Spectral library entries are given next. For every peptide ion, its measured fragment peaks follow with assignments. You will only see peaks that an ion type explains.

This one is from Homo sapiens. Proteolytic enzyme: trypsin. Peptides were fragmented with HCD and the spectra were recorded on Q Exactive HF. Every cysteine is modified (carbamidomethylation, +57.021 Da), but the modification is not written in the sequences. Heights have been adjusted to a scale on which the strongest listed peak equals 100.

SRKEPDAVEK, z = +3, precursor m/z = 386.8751
84.045  14 (imm. E-H2O)
84.081  100 (imm. K-NH3)
102.055  43 (imm. E)
129.102  85 (y1-H2O)
130.086  61 (y1-NH3)
147.113  57 (y1)
213.086  16 (internal-PD)
227.111  14 (b2-NH3)
242.135  18 (b4-H2O++)
251.143  23 (b4++)
258.144  19 (y2-H2O)
276.153  20 (y2)
284.123  14 (internal-PDA)
299.669  18 (b5++)
329.674  42 (y6++)
357.181  15 (b6++)
372.233  25 (b3)
392.698  23 (b7++)
501.275  41 (b4)
561.283  19 (y5)
784.401  15 (b7)
Reliability: high